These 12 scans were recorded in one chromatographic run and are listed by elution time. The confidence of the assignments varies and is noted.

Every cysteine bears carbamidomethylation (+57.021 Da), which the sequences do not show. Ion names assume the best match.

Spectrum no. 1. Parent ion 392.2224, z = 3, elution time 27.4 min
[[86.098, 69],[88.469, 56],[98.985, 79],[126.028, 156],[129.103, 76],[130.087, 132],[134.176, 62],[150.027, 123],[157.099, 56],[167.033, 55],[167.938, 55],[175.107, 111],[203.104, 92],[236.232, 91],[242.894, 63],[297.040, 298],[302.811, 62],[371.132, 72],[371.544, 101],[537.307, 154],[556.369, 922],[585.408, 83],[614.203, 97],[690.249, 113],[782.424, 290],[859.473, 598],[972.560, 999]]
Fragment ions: y4 = 556.369 | y7 = 859.473 | y8 = 972.560 | y9++ = 537.307 | b2 = 203.104 | a2 = 175.107 | Imm-L/I = 86.098
Best match: TTLSTDPKRR (confidence 0.90)
Backbone bonds with an ion: 4 of 9 | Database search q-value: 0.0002

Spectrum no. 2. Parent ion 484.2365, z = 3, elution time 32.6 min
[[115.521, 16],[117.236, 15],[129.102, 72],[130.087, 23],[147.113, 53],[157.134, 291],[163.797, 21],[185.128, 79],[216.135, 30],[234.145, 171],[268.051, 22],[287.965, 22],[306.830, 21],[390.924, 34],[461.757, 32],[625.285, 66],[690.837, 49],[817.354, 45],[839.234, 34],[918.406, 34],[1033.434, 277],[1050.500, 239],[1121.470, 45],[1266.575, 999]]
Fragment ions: y1 = 147.113 | y2 = 234.145 | y9 = 1050.500 | y11 = 1266.575 | b2 = 185.128 | y1-H2O = 129.102 | y1-NH3 = 130.087 | y2-H2O = 216.135 | a2 = 157.134
Best match: ALSEVRANCTDSK (confidence 0.90)
Backbone bonds with an ion: 4 of 12 | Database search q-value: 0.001

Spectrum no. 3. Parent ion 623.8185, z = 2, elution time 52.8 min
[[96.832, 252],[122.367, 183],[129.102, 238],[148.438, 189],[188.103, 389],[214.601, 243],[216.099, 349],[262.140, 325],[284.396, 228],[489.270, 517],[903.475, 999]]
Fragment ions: y2 = 262.140 | y4 = 489.270 | y8 = 903.475 | b2 = 216.099 | y1-H2O = 129.102 | a2 = 188.103
Best match: NTQDTVVNIDK (confidence 0.90)
Backbone bonds with an ion: 4 of 10 | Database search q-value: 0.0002

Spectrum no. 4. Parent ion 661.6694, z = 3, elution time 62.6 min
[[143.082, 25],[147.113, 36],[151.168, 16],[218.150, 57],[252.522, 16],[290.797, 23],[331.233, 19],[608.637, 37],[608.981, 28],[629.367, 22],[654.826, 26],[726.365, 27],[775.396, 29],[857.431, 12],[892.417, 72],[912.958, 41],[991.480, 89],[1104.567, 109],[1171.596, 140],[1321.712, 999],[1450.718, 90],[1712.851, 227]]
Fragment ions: y1 = 147.113 | y5 = 629.367 | y10 = 1171.596 | y11++ = 654.826 | y13 = 1450.718 | y14++ = 775.396 | y15 = 1712.851 | b2 = 143.082 | b9-NH3 = 892.417
Best match: AAQYVAAHPGEVCPAKWK (confidence 0.90)
Backbone bonds with an ion: 8 of 17 | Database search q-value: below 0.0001

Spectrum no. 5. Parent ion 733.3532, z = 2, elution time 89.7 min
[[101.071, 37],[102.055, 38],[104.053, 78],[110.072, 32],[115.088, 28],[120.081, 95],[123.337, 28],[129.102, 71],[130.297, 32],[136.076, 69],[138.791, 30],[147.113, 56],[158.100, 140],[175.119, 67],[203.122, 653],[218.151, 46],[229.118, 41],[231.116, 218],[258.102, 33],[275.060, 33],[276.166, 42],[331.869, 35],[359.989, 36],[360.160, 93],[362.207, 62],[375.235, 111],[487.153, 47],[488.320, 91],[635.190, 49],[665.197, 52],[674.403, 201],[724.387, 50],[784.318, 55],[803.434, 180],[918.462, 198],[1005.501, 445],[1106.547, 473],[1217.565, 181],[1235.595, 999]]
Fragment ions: y1 = 175.119 | y2 = 276.166 | y3 = 375.235 | y4 = 488.320 | y5 = 674.403 | y6 = 803.434 | y7 = 918.462 | y8 = 1005.501 | y9 = 1106.547 | y10 = 1235.595 | b2 = 231.116 | b3 = 360.160 | a2 = 203.122 | int(VE) = 229.118 | Imm-E = 102.055 | Imm-M = 104.053
Best match: MVETSDEWIVTR (confidence 0.99)
Backbone bonds with an ion: 10 of 11 | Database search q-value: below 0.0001

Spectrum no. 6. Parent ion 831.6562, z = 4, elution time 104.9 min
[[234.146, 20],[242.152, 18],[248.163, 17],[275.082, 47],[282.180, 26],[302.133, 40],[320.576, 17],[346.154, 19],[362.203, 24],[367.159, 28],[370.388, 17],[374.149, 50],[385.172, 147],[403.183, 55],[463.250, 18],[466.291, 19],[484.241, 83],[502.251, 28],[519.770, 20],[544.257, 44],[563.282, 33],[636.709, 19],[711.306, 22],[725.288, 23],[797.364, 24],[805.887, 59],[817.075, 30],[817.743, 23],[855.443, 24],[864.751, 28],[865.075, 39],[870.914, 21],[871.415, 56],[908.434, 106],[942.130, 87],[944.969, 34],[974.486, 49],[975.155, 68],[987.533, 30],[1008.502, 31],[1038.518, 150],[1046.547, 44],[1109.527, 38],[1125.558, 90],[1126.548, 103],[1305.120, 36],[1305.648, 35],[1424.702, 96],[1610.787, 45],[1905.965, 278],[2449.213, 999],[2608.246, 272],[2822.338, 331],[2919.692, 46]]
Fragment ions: y2 = 234.146 | y8 = 1038.518 | y8++ = 519.770 | y9 = 1125.558 | y9++ = 563.282 | y12 = 1424.702 | y13 = 1610.787 | y13++ = 805.887 | y14++ = 855.443 | y16 = 1905.965 | y21 = 2449.213 | y21+++ = 817.075 | y22++ = 1305.120 | y23+++ = 908.434 | y24 = 2822.338 | y25+++ = 974.486 | b3 = 302.133 | b4 = 403.183 | b5 = 502.251 | y13-NH3++ = 797.364 | y16-NH3++ = 944.969 | b4-H2O = 385.172 | b5-H2O = 484.241 | int(NC) = 275.082 | int(CGK) = 346.154 | int(VNC) = 374.149 | int(PTCGK) = 544.257
Best match: SDVTVVNCPTCGKPVVWGEISPFRPFCSK (confidence 0.90)
Backbone bonds with an ion: 13 of 28 | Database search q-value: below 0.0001

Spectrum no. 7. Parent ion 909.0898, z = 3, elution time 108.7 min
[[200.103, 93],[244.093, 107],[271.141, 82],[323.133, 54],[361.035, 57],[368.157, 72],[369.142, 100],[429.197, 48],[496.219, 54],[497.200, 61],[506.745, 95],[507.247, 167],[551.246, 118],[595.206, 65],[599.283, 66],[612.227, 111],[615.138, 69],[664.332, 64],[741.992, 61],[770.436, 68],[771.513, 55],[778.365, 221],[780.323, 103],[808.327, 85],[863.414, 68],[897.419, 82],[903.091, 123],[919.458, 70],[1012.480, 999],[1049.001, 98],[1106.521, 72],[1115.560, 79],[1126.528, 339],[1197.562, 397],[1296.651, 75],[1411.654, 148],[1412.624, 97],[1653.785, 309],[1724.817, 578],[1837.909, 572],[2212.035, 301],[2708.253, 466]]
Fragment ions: y5 = 551.246 | y6 = 664.332 | y7 = 778.365 | y9 = 1012.480 | y9++ = 506.745 | y10 = 1126.528 | y11 = 1197.562 | y11++ = 599.283 | y13 = 1411.654 | y15 = 1653.785 | y16 = 1724.817 | y17 = 1837.909 | y17++ = 919.458 | y19++ = 1049.001 | y20 = 2212.035 | y20++ = 1106.521 | b2 = 200.103 | b3 = 271.141 | b4-H2O = 368.157 | b4-NH3 = 369.142 | b5-H2O = 496.219 | b5-NH3 = 497.200 | b6-NH3 = 612.227 | p-H2O+++ = 903.091 | int(DQ) = 244.093 | int(ALED) = 429.197
Best match: QAADQDCVLALEDVANPHNLGGMMR (confidence 0.99)
Backbone bonds with an ion: 14 of 24 | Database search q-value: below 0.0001

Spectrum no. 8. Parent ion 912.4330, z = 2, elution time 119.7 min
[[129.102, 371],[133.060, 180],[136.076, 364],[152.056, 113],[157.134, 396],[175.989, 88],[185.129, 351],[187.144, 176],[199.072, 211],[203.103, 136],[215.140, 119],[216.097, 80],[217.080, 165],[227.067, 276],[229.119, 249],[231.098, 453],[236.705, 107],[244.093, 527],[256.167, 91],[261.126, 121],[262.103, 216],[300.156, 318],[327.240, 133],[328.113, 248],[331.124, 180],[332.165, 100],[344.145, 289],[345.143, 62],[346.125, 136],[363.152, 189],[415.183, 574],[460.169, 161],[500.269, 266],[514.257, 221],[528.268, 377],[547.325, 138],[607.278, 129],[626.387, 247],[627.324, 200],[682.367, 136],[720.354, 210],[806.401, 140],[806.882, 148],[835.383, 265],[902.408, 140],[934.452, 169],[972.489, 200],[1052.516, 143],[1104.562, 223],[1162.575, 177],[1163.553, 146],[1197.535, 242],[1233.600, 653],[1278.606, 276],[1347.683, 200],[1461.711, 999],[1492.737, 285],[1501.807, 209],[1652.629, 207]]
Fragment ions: y1 = 133.060 | y2 = 262.103 | y3 = 363.152 | y10 = 1197.535 | b2 = 185.129 | b3 = 300.156 | b4 = 415.183 | b5 = 528.268 | b10 = 1104.562 | b11 = 1233.600 | b13 = 1461.711 | y2-H2O = 244.093 | y3-H2O = 345.143 | y3-NH3 = 346.125 | y4-H2O = 460.169 | a2 = 157.134 | a5 = 500.269 | int(DT-H2O) = 199.072 | int(TE-CO) = 203.103 | int(DT) = 217.080 | int(ID) = 229.119 | int(TE) = 231.098 | int(IDD) = 344.145
Best match: AIDDLVKSFDELDTEN (confidence 0.99)
Backbone bonds with an ion: 10 of 15 | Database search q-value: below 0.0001

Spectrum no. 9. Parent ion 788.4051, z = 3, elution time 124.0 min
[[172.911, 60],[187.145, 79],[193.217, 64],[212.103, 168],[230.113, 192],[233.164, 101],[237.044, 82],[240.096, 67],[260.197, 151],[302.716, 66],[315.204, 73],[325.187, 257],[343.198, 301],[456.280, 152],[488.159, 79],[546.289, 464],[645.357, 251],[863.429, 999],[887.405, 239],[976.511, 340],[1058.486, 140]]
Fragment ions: y2 = 260.197 | y5 = 546.289 | y6 = 645.357 | y8 = 863.429 | y9 = 976.511 | b3 = 230.113 | b4 = 343.198 | b5 = 456.280 | b3-H2O = 212.103 | b4-H2O = 325.187 | a4 = 315.204
Best match: GATLIGSGIETMQQISMVGNDLK (confidence 0.90)
Backbone bonds with an ion: 8 of 22 | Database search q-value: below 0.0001

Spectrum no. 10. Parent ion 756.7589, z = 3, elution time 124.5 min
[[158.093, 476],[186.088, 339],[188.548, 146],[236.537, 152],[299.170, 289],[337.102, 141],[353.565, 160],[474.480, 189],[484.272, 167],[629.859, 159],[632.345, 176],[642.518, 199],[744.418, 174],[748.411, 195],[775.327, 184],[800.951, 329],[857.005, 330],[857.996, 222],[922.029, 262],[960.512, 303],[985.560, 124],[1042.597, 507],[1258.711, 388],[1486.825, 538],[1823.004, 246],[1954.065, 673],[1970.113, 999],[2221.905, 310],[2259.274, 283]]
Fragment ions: y5 = 632.345 | y8 = 960.512 | y11 = 1258.711 | y11++ = 629.859 | y13 = 1486.825 | y15++ = 857.005 | y17 = 1970.113 | y17++ = 985.560 | b2 = 186.088 | b3 = 299.170 | a2 = 158.093
Best match: NALQELIIDGIKTNIDLQTR (confidence 0.45); or NALQELILDGIKTNIDLQTR (confidence 0.45)
The sequence fits with Ile and with Leu.

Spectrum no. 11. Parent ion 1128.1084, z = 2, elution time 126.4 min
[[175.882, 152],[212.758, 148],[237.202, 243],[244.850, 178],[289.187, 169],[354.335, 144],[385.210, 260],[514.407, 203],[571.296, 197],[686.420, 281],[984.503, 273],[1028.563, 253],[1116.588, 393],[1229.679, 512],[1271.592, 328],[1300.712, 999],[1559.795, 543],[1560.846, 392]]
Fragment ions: y3 = 289.187 | y7 = 686.420 | y11 = 1116.588 | y12 = 1229.679 | y13 = 1300.712 | y15 = 1559.795 | b4 = 385.210 | y19-H2O++ = 984.503
Best match: LGVDPLTCVALEDSVNGLIAAK (confidence 0.90)
Backbone bonds with an ion: 7 of 21 | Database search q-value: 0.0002

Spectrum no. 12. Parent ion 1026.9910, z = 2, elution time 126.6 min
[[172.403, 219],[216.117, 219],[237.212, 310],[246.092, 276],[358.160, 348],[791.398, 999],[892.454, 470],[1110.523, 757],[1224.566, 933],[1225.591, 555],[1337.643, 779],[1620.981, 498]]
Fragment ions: y6 = 791.398 | y7 = 892.454 | y9 = 1110.523 | y10 = 1224.566 | y11 = 1337.643 | b2 = 246.092 | int(LDE) = 358.160
Best match: MNLDEIINSMTPEVYQR (confidence 0.90)
Backbone bonds with an ion: 6 of 16 | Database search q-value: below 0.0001

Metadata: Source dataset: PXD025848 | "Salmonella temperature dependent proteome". Sample species: Salmonella enterica subsp. enterica serovar Typhimurium str. 14028S. Conditions of this sample: strain: 14028s (NCTC 12023); genotype: wild type; material: whole cell lysate; treatment: growth temperature 20 °C; medium: LB medium. Proteolysis was carried out with trypsin. Acquisition was done on Q Exactive.